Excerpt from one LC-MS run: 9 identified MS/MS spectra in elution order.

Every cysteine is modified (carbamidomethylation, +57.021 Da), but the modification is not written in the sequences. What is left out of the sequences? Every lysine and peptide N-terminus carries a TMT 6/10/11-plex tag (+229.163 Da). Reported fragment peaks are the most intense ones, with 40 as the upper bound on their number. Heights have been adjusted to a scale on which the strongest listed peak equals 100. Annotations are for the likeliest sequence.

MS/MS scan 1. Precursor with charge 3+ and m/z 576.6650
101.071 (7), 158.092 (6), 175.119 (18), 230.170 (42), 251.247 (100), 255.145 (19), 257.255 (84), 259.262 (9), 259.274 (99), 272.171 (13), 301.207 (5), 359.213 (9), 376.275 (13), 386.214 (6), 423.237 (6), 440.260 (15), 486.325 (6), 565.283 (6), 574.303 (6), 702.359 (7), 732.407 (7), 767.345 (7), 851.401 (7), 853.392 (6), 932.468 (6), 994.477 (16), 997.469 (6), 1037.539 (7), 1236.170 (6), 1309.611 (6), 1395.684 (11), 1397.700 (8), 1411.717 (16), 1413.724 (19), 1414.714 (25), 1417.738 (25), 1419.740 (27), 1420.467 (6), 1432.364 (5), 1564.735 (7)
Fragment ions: 175.119 is y1; 272.171 is y2; 440.260 is y4; 359.213 is b1; 574.303 is b3; 702.359 is b4; 158.092 is y1-NH3; 255.145 is y2-NH3; 423.237 is y4-NH3; 101.071 is Imm-Q; 230.170 is intact tag
Match: EQSQTQKPAPR (90%)

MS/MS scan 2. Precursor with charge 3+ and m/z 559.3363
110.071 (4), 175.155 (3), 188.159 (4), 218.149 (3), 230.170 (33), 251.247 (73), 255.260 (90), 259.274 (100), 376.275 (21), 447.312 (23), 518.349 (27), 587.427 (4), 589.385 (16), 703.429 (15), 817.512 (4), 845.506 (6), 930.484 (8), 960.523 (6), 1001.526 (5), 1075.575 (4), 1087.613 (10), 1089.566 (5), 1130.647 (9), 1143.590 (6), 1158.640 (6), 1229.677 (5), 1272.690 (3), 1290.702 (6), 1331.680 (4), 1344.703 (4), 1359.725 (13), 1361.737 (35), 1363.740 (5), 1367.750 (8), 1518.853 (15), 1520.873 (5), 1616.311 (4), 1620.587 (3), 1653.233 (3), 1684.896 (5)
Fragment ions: 376.275 is y1; 447.312 is y2; 518.349 is y3; 589.385 is y4; 703.429 is y5; 960.523 is y7; 1089.566 is y8; 587.427 is b1; 845.506 is b3; 1087.613 is b5; 1158.640 is b6; 1229.677 is b7; 817.512 is a3; 1130.647 is a6; 230.170 is intact tag
Match: KEEQNAAAK (99%)

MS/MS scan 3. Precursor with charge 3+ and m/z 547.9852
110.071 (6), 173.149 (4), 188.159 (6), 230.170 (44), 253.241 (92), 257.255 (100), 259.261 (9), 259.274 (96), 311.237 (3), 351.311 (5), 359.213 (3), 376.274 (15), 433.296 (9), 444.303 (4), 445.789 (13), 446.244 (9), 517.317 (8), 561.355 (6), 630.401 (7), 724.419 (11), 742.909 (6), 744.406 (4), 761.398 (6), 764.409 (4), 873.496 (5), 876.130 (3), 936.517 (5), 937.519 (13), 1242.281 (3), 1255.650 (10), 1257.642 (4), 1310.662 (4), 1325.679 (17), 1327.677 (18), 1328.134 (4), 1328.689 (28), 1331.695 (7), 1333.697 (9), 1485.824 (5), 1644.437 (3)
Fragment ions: 376.274 is y1; 433.296 is y2; 561.355 is y3; 724.419 is y4; 446.244 is b2; 230.170 is intact tag
Match: TDKDYQGK (90%)

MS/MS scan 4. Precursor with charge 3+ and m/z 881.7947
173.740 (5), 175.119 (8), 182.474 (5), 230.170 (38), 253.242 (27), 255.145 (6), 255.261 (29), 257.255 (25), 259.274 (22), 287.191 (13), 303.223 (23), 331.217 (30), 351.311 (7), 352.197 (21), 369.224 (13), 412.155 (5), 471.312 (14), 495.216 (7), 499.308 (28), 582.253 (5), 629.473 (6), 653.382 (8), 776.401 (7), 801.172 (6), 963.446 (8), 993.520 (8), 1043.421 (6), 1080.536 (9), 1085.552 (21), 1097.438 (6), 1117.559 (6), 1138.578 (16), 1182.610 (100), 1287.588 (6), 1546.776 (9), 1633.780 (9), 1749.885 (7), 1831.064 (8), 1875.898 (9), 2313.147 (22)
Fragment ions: 175.119 is y1; 369.224 is y3; 1085.552 is y11; 1182.610 is y12; 2313.147 is y24; 331.217 is b1; 499.308 is b3; 653.382 is b5; 993.520 is b9; 255.145 is y2-NH3; 352.197 is y3-NH3; 303.223 is a1; 471.312 is a3; 495.216 is int. PGPGGE; 230.170 is intact tag
Match: TPAPGPGGESPQRPPAGTSTTTPPR (90%)

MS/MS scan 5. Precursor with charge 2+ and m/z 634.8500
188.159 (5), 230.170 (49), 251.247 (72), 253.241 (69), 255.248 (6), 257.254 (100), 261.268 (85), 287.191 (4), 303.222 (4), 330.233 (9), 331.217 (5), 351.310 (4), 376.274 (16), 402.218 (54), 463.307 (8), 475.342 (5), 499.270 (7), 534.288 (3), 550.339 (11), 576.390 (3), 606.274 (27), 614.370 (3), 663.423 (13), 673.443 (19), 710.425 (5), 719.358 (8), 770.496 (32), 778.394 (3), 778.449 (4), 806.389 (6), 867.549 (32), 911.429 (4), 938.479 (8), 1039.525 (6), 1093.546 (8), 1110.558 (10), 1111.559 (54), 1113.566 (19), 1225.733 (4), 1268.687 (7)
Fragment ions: 376.274 is y1; 463.307 is y2; 550.339 is y3; 663.423 is y4; 778.449 is y5; 938.479 is y6; 331.217 is b1; 606.274 is b3; 719.358 is b4; 806.389 is b5; 303.222 is a1; 778.394 is a5; 1268.687 is parent; 230.170 is intact tag
Match: TCDLSSK (90%)

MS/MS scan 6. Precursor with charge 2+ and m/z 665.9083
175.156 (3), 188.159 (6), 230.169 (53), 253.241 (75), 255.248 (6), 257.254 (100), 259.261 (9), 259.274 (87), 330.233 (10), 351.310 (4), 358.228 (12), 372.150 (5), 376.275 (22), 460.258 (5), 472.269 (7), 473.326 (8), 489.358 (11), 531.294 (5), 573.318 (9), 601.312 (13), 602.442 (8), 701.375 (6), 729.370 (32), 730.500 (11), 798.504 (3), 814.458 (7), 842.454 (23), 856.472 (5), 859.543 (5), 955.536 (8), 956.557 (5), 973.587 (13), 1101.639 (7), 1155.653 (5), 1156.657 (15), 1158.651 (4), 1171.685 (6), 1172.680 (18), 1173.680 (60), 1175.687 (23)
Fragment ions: 376.275 is y1; 489.358 is y2; 602.442 is y3; 730.500 is y4; 859.543 is y5; 973.587 is y6; 358.228 is b1; 472.269 is b2; 601.312 is b3; 729.370 is b4; 842.454 is b5; 955.536 is b6; 956.557 is y6-NH3; 330.233 is a1; 573.318 is a3; 701.375 is a4; 814.458 is a5; 372.150 is int. NEQ; 230.169 is intact tag
Match: QNEQILK (99%)

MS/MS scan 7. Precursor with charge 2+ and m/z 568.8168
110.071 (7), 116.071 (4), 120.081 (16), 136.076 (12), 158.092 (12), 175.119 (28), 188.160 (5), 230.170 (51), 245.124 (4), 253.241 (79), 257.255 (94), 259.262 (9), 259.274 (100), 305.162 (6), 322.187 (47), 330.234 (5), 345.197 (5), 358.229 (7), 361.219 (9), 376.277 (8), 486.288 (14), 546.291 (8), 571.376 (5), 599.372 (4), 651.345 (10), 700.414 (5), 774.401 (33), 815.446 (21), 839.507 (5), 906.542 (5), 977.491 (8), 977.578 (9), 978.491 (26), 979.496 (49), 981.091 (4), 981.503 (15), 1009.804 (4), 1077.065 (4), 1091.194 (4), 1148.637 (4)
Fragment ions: 175.119 is y1; 322.187 is y2; 651.345 is y5; 358.229 is b1; 486.288 is b2; 599.372 is b3; 700.414 is b4; 815.446 is b5; 158.092 is y1-NH3; 305.162 is y2-NH3; 330.234 is a1; 571.376 is a3; 120.081 is Imm-F; 230.170 is intact tag
Match: QQLTDFR (99%)

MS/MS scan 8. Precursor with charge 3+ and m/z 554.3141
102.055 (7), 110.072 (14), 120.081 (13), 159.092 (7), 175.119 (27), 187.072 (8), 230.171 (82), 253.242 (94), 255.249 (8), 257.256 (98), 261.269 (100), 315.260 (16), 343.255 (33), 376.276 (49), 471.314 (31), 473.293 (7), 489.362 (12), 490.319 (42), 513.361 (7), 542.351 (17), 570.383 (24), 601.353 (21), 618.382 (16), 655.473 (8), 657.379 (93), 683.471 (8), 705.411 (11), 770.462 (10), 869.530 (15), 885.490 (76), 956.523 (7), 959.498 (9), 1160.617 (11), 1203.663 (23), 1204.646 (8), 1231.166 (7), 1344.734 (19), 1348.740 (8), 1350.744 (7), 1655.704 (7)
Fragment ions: 376.276 is y1; 490.319 is y2; 618.382 is y3; 705.411 is y4; 343.255 is b1; 471.314 is b2; 542.351 is b3; 657.379 is b4; 770.462 is b5; 885.490 is b6; 956.523 is b7; 473.293 is y2-NH3; 601.353 is y3-NH3; 315.260 is a1; 187.072 is int. AD; 230.171 is intact tag
Match: LQADLDASQNK (99%)

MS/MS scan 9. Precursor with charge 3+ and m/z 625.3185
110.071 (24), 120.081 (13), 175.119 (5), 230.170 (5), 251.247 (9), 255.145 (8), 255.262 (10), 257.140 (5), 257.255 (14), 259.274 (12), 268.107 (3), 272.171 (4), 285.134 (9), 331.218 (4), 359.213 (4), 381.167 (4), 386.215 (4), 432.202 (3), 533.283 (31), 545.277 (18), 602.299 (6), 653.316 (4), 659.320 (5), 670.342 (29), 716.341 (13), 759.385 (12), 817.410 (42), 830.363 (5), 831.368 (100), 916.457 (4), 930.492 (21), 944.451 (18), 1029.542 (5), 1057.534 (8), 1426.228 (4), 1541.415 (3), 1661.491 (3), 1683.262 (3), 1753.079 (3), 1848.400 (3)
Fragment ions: 175.119 is y1; 272.171 is y2; 386.215 is y3; 533.283 is y4; 670.342 is y5; 817.410 is y6; 930.492 is y7; 359.213 is b1; 545.277 is b3; 602.299 is b4; 659.320 is b5; 716.341 is b6; 831.368 is b7; 944.451 is b8; 1057.534 is b9; 255.145 is y2-NH3; 653.316 is y5-NH3; 331.218 is a1; 916.457 is a8; 1029.542 is a9; 257.140 is int. FH-CO; 285.134 is int. FH; 432.202 is int. FHF; 110.071 is Imm-H; 120.081 is Imm-F; 230.170 is intact tag
Match: EADGGGDILFHFNPR (99%)

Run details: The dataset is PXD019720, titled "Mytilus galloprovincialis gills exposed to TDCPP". Sample species: Mytilus galloprovincialis. Gill proteins extracted in urea/thiourea/CHAPS, pooled (4 gills), acetone-precipitated, reduced, alkylated, trypsin-digested, TMT6plex-labelled, high-pH reversed-phase fractionated (8 fractions); nanoLC-MS/MS on an LTQ Orbitrap Elite. The protease used was trypsin. Spectra from LTQ Orbitrap Elite.